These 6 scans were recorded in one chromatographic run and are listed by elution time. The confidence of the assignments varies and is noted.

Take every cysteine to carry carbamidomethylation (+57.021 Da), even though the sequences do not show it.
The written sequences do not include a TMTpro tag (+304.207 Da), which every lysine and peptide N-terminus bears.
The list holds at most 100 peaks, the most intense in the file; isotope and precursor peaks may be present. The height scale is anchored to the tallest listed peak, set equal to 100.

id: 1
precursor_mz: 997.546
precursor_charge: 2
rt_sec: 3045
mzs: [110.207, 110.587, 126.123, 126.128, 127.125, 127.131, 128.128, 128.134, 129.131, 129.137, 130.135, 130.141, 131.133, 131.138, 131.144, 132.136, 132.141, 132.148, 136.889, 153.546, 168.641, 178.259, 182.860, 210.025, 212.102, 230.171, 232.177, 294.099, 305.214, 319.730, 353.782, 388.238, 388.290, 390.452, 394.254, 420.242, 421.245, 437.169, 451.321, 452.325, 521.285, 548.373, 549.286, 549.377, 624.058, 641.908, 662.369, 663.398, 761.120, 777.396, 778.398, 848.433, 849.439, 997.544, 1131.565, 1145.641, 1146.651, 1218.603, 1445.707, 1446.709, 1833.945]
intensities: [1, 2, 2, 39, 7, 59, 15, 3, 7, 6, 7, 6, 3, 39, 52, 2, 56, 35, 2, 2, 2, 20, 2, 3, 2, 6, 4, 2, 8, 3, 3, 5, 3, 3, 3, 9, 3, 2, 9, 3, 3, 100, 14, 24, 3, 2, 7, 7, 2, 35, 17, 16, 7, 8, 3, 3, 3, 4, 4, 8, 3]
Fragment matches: no assignments
Interpretation: no peptide assigned
Some peaks fit a peptide that may have been co-isolated: DEIDAPNASLDPK (2+), giving y(1) 451.321, y(2) 548.373, b(2) 549.286, b(3) 662.369, y(3) 663.398, b(4) 777.396, b(5) 848.433, y(8) 1145.641, b(11) 1445.707

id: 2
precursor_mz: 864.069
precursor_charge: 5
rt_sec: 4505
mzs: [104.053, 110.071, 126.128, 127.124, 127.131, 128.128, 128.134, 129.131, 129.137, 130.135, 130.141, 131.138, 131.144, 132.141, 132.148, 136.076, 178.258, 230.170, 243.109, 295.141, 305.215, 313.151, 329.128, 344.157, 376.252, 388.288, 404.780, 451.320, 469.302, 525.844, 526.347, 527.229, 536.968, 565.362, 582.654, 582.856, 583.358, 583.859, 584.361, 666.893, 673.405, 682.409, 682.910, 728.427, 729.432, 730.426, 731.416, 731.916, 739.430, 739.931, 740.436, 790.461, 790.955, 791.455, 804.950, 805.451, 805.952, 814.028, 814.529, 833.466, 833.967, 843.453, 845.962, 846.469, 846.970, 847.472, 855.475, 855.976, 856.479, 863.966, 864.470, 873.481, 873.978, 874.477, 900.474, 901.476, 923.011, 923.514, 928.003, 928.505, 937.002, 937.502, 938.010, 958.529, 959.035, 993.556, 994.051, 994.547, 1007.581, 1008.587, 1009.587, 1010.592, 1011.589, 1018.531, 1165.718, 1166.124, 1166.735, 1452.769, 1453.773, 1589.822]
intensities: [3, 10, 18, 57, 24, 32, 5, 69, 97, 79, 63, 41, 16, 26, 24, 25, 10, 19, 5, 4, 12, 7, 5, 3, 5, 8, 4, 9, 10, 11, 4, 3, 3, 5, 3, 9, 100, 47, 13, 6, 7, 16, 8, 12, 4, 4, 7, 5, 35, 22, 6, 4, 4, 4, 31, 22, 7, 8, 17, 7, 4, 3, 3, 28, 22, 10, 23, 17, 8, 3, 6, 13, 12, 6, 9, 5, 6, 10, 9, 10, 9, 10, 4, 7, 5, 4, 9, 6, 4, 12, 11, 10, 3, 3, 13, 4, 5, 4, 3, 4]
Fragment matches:
* 451.320 = y(1) +K
* 565.362 = y(2) +N
* 728.427 = y(3) +Y
* 843.453 = y(4) +D
* 900.474 = y(5) +G
* 666.893 = y(6)^2 +K
* 731.416 = y(7)^2 +E
* 536.968 = y(8)^3 +F
* 873.481 = y(9)^2 +H
* 582.654 = y(9)^3
* 923.011 = y(10)^2 +V
* 958.529 = y(11)^2 +A
* 994.051 = y(12)^2 +A
* 1018.531 = y(21)^3
* 376.252 = b(1) +A
* 404.780 = b(2)^2 +K
* 469.302 = b(3)^2 +E
* 525.844 = b(4)^2 +L
* 1165.718 = b(5) +D
* 583.358 = b(5)^2
* 682.409 = b(7)^2 +PT
* 739.430 = b(8)^2 +N
* 804.950 = b(9)^2 +M
* 855.475 = b(10)^2 +T
* 937.002 = b(11)^2 +Y
* 993.556 = b(12)^2 +I
* 673.405 = b(7)-18^2
* 730.426 = b(8)-18^2
* 846.469 = b(10)-18^2
* 928.003 = b(11)-18^2
* 243.109 = int(NQ)
* 295.141 = int(PTN-18)
* 313.151 = int(PTN)
* 344.157 = int(TNQ)
* 790.461 = int(KELD)
* 104.053 = imm M
* 110.071 = imm H
* 136.076 = imm Y
* 305.215 = cleaved tag
* 126.128 = reporter ion
* 127.124 = reporter ion
* 127.131 = reporter ion
* 128.128 = reporter ion
* 128.134 = reporter ion
* 129.131 = reporter ion
* 129.137 = reporter ion
* 130.135 = reporter ion
* 130.141 = reporter ion
* 131.138 = reporter ion
* 131.144 = reporter ion
* 132.141 = reporter ion
* 132.148 = reporter ion
* 526.347 = b(4)^2 M+1
* 583.859 = b(5)^2 M+1
* 584.361 = b(5)^2 M+2
* 682.910 = b(7)^2 M+1
* 729.432 = y(3) M+1
* 731.916 = y(7)^2 M+1
* 739.931 = b(8)^2 M+1
* 740.436 = b(8)^2 M+2
* 805.451 = b(9)^2 M+1
* 805.952 = b(9)^2 M+2
* 846.970 = b(10)-18^2 M+1
* 847.472 = b(10)-18^2 M+2
* 855.976 = b(10)^2 M+1
* 856.479 = b(10)^2 M+2
* 873.978 = y(9)^2 M+1
* 874.477 = y(9)^2 M+2
* 901.476 = y(5) M+1
* 923.514 = y(10)^2 M+1
* 928.505 = b(11)-18^2 M+1
* 937.502 = b(11)^2 M+1
* 938.010 = b(11)^2 M+2
* 959.035 = y(11)^2 M+1
* 994.547 = y(12)^2 M+1
Interpretation: AKELDPTNMTYITNQAAVHFEKGDYNK via the M+1 peak
Probability: 90%

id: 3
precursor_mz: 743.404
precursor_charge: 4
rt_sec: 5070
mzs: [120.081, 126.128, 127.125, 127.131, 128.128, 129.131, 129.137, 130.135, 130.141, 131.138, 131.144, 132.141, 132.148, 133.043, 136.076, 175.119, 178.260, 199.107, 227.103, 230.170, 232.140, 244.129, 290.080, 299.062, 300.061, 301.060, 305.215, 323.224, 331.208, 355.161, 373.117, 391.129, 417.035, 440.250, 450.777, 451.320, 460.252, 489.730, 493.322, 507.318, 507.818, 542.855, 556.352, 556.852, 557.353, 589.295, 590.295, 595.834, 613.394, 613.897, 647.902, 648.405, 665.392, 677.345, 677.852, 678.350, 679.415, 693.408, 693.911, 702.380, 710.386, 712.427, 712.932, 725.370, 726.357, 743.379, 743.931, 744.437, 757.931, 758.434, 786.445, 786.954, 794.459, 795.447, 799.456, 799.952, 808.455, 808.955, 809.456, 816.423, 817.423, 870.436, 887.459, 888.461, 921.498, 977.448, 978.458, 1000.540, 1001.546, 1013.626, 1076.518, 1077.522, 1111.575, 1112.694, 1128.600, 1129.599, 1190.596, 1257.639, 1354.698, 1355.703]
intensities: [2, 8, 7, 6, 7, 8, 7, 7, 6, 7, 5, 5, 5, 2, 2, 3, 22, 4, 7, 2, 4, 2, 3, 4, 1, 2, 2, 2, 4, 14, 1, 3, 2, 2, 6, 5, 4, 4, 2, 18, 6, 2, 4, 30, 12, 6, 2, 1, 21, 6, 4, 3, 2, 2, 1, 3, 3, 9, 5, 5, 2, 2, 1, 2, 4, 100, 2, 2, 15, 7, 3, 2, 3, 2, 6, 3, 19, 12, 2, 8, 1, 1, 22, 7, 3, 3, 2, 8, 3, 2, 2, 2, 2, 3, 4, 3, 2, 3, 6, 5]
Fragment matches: no assignments
Interpretation: unidentified

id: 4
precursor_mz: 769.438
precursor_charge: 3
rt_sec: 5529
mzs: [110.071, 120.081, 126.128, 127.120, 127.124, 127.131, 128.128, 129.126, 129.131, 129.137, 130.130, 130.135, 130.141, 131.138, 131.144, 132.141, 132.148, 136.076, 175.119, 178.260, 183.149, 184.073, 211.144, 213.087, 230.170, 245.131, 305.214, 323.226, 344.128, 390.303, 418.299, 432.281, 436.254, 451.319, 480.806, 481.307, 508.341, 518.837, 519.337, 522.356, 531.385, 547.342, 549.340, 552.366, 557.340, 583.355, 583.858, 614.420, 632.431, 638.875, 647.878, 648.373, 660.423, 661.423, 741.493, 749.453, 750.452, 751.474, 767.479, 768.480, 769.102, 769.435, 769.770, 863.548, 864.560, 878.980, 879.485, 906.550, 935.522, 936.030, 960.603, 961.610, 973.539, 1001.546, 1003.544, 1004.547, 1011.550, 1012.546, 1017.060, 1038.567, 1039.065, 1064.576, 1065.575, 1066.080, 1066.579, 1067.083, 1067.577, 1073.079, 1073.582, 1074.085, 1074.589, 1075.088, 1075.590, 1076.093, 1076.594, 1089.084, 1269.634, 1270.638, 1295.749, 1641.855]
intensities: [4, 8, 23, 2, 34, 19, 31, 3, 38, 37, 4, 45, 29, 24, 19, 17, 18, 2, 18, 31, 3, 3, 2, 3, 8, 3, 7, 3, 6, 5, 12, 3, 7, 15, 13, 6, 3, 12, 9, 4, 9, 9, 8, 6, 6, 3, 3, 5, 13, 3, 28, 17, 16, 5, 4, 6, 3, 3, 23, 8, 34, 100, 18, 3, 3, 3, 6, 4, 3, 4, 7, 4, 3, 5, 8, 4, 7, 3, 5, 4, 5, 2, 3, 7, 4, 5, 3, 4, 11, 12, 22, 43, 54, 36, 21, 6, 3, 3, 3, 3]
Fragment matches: no assignments
Interpretation: no peptide assigned
Some peaks fit a peptide that may have been co-isolated: MLVTFDEELRPLPVSVR (3+), giving y(1) 175.119, b(2) 549.340, y(5) 557.340, b(4) 749.453, y(7) 767.479, b(6) 1011.550, b(8) 1269.634

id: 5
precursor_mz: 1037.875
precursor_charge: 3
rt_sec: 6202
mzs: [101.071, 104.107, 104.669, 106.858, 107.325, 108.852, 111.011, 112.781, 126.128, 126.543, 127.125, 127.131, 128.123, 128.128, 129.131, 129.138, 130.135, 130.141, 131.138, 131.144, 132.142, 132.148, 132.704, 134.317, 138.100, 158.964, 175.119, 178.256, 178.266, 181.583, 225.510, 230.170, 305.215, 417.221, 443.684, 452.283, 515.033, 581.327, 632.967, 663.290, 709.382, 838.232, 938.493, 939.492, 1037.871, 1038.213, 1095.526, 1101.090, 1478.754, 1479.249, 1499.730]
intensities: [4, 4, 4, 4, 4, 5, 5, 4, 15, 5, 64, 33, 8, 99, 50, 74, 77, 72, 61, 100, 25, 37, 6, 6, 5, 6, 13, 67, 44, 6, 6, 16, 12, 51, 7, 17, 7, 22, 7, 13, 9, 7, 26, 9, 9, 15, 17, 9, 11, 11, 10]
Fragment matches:
* 175.119 = y(1) +R
* 417.221 = y(3) +QN
* 663.290 = y(5) +MD
* 1095.526 = y(9)
* 452.283 = b(1) +F
* 581.327 = b(2) +E
* 709.382 = b(3) +Q
* 938.493 = b(5) +TQ
* 1037.871 = precursor^3
* 101.071 = imm Q
* 305.215 = cleaved tag
* 126.128 = reporter ion
* 127.125 = reporter ion
* 127.131 = reporter ion
* 128.123 = reporter ion
* 128.128 = reporter ion
* 129.131 = reporter ion
* 129.138 = reporter ion
* 130.135 = reporter ion
* 130.141 = reporter ion
* 131.138 = reporter ion
* 131.144 = reporter ion
* 132.142 = reporter ion
* 132.148 = reporter ion
* 939.492 = b(5) M+1
* 1038.213 = precursor^3 M+1
Interpretation: FEQTQIQEFKEAFTIMDQNR
Probability: 90%

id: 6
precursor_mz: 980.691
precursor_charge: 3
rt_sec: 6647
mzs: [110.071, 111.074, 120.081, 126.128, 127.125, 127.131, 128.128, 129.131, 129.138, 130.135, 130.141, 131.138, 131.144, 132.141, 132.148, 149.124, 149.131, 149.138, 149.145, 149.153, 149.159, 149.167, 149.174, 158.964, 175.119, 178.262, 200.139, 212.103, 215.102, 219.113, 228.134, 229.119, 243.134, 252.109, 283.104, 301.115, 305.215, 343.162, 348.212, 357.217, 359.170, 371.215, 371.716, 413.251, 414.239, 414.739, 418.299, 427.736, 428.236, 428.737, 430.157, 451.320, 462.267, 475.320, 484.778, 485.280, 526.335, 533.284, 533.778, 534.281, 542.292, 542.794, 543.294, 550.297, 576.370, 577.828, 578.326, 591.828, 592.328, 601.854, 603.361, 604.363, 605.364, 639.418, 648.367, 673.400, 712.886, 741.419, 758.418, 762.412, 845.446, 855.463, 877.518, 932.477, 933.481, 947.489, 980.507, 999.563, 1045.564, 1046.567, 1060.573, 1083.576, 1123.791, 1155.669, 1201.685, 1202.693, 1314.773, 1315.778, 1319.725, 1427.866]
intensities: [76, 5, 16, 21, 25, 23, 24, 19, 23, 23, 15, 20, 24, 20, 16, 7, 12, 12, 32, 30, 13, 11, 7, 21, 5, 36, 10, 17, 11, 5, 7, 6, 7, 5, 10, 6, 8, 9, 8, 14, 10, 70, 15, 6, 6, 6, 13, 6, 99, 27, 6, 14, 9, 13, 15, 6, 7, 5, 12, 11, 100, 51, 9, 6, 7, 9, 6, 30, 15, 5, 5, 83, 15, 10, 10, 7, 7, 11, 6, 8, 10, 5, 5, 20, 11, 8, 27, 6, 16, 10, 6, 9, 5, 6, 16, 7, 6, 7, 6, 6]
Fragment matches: no assignments
Interpretation: unknown

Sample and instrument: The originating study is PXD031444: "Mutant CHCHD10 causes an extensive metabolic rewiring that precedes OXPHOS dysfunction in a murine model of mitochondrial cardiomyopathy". The sample is from Mus musculus. The sample: material: heart. Digestion was done with trypsin. Mass spectrometer: Orbitrap Fusion Lumos. Fragmentation method: HCD.